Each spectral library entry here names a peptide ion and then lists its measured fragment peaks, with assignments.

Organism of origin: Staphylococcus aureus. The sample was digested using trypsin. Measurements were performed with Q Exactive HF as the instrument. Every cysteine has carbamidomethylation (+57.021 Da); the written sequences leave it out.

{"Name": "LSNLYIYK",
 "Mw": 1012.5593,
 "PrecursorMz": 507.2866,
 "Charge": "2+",
 "peak_list": [[72.081,8],[74.061,2],[84.045,5],[84.081,12,"imm K-NH3"],[86.097,100,"imm L/I"],[87.056,9,"imm N"],[101.071,8],[104.053,2],[110.072,8],[120.081,14],[125.108,3],[128.107,2],[129.102,14,"y1-H2O"],[130.087,8,"y1-NH3"],[136.076,28,"imm Y"],[143.118,2],[147.113,15,"y1"],[155.118,4],[165.055,5],[166.062,2],[167.082,2],[171.113,2],[173.129,25,"a2"],[175.119,4],[182.081,8],[183.113,2,"b2-H2O"],[183.149,3],[185.165,4],[199.181,4],[200.140,6,"int. NL-CO"],[201.124,8,"b2"],[202.082,13,"int. SN"],[211.144,4],[228.134,6,"int. NL"],[233.165,3],[234.124,2],[244.165,2],[249.160,8,"int. LY-CO"],[251.150,4],[253.118,2],[258.145,2],[262.102,4],[263.086,2],[264.089,2],[270.145,2],[277.155,9,"int. LY"],[292.166,2,"y2-H2O"],[297.156,3,"b3-H2O"],[310.176,17,"y2"],[310.213,2],[315.166,17,"b3"],[325.151,2],[390.239,2,"int. LYI"],[391.198,11,"int. NLY"],[423.260,6,"y3"],[433.209,4],[450.235,3],[460.218,2],[461.202,2],[478.230,5,"int. SNLY"],[586.324,5,"y4"],[765.363,2],[812.378,2],[900.485,2,"y7"]]}
Reliability: firm

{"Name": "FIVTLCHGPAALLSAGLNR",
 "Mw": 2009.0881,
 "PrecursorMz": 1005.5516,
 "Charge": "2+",
 "peak_list": [[175.119,9,"y1"],[183.113,3,"int. VT-H2O"],[187.144,3,"int. TL-CO"],[195.088,7,"int. HG"],[201.123,9,"int. VT"],[212.118,3],[213.160,2,"int. IV"],[215.139,3,"int. TL"],[233.165,42,"a2"],[240.134,2,"int. PAA"],[253.075,3],[261.160,47,"b2"],[270.102,5,"int. CH-CO"],[272.135,5,"y2-NH3"],[281.070,3],[289.162,3,"y2"],[296.197,12,"int. IVT-H2O"],[298.097,12,"int. CH"],[314.207,5,"int. IVT"],[330.181,3],[344.197,5],[355.118,6,"int. CHG"],[360.228,12,"b3"],[362.208,5],[375.169,4,"int. TLC"],[410.240,3],[421.190,3],[443.265,21,"b4-H2O"],[457.281,6],[459.267,8,"y4"],[461.276,15,"b4"],[484.233,3],[530.304,8,"y5"],[556.349,8,"b5-H2O"],[569.250,3],[574.360,4,"b5"],[600.312,3,"y6-NH3"],[617.338,17,"y6"],[638.860,14,"y13++"],[707.329,3],[718.874,6,"y14++"],[730.421,14,"y7"],[775.418,3,"y15++"],[825.940,7,"y16++"],[843.515,12],[871.450,4,"b7"],[875.476,5,"y17++"],[914.542,10,"y9"],[928.471,5,"b8"],[985.578,4,"y10"],[1065.611,3,"y11-NH3"],[1082.632,59,"y11"],[1121.644,4,"y12-H2O"],[1122.633,7,"y12-NH3"],[1139.654,100,"y12"],[1167.598,4,"b11"],[1259.690,4,"y13-NH3"],[1276.712,41,"y13"],[1280.678,3,"b12"],[1419.718,4,"y14-NH3"],[1436.743,35,"y14"],[1549.826,9,"y15"],[1650.874,10,"y16"],[1749.941,3,"y17"]]}
Reliability: firm

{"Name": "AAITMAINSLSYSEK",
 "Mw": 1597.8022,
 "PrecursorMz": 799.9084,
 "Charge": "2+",
 "peak_list": [[110.072,25],[115.087,10,"a2"],[120.081,27],[129.102,32,"y1-H2O"],[130.086,17,"y1-NH3"],[136.076,58,"imm Y"],[143.082,15,"b2"],[147.113,29,"y1"],[157.061,12],[157.097,13],[174.087,16],[185.056,19],[197.129,22],[199.108,31],[202.082,51],[205.101,16],[211.144,10],[215.139,26],[216.098,10],[218.150,10],[219.149,12],[226.082,14],[227.103,100],[233.095,23],[244.093,31],[247.144,11],[248.161,11],[256.166,16,"b3"],[268.165,11],[294.181,10],[297.156,12,"int. INS-H2O"],[299.099,13],[304.132,28,"int. TMA"],[312.192,11],[315.166,15,"int. INS"],[316.126,13],[326.171,11],[339.203,21,"b4-H2O"],[340.187,63],[357.157,10],[357.213,17,"b4"],[363.188,31,"y3"],[375.171,13],[390.166,10],[407.156,10],[411.261,10],[428.196,11],[439.256,18],[445.168,17],[526.252,27,"y4"],[586.325,11],[613.283,44,"y5"],[686.336,27],[726.368,10,"y6"],[813.400,18,"y7"],[927.442,33,"y8"],[936.478,32],[1040.526,23,"y9"],[1051.505,12],[1108.525,31],[1111.564,25,"y10"],[1207.594,15],[1242.602,11,"y11"],[1354.663,15]]}
Reliability: firm

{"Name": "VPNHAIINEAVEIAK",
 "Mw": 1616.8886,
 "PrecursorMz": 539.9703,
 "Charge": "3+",
 "peak_list": [[120.081,21],[129.102,77,"y1-H2O"],[130.087,39,"y1-NH3"],[136.076,57],[143.118,25],[147.113,68,"y1"],[157.097,27],[169.134,100,"a2"],[171.113,28],[175.119,18],[183.149,23],[185.092,19],[187.144,70],[197.129,15,"b2"],[200.139,16,"y2-H2O"],[201.087,15],[201.124,20,"y2-NH3"],[207.113,17],[209.104,21],[211.144,31],[215.139,26],[217.137,25],[218.150,83,"y2"],[219.133,25],[226.082,14],[228.135,14],[229.119,41],[243.134,30],[244.093,29],[246.156,47],[258.145,15],[260.197,13],[299.136,17],[300.156,36,"int. EAV"],[302.682,23],[314.171,21,"int. EIA"],[315.130,28,"int. NEA"],[323.147,17,"int. NHA"],[324.228,18],[331.234,63,"y3"],[349.162,33,"int. PNH"],[351.142,37],[386.204,16],[403.172,16],[413.240,14,"int. AVEI"],[418.203,14],[420.199,72,"int. PNHA"],[442.267,20,"y4-H2O"],[448.231,20,"b4"],[460.277,45,"y4"],[486.292,25],[491.273,21,"a5"],[505.288,14],[519.268,76,"b5"],[533.283,53,"int. PNHAI"],[543.241,14],[559.345,41,"y5"],[604.357,21,"a6"],[630.383,40,"y6"],[632.351,56,"b6"],[646.368,16,"int. PNHAII"],[745.435,13,"b7"],[759.425,14,"y7"],[873.471,20,"y8"]]}
Reliability: firm

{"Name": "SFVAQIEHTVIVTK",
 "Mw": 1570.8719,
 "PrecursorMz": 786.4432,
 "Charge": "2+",
 "peak_list": [[110.072,18,"imm H"],[120.081,20,"imm F"],[129.102,27,"y1-H2O"],[130.086,18,"y1-NH3"],[136.076,5],[143.118,5,"int. VA-CO"],[147.113,23,"y1"],[159.113,8],[162.092,5],[171.113,10,"int. VA"],[173.129,5,"int. TV-CO"],[175.119,5],[197.128,5],[200.103,13,"int. AQ"],[201.123,7,"int. TV"],[207.113,100,"a2"],[213.160,4,"int. VI"],[214.155,5,"int. QI-CO"],[230.150,9,"y2-H2O"],[235.108,91,"b2"],[239.114,6,"int. HT"],[242.150,12,"int. QI"],[248.160,34,"y2"],[267.109,6,"int. EH"],[284.124,6],[288.134,4],[289.155,5],[299.171,11,"int. VAQ"],[314.207,5,"int. TVI"],[334.176,37,"b3"],[338.182,5,"int. HTV"],[347.229,14,"y3"],[350.146,6,"int. EHT-H2O"],[353.181,5],[368.156,5,"int. EHT"],[370.209,7],[405.213,12,"b4"],[449.215,9],[451.266,7,"int. HTVI"],[460.313,9,"y4"],[467.225,7,"int. EHTV"],[483.293,5],[550.336,5],[559.381,5,"y5"],[562.299,10],[580.309,14],[660.430,8,"y6"],[679.378,5],[680.329,6],[693.394,5],[761.394,10],[779.406,11],[797.489,9,"y7"],[822.448,4],[892.488,7],[926.531,9,"y8"],[991.559,7],[995.492,5,"b9-H2O"],[1013.500,5,"b9"],[1039.617,7,"y9"],[1094.564,7,"b10-H2O"],[1112.574,6,"b10"],[1225.658,5,"b11"],[1238.711,7,"y11"]]}
Reliability: firm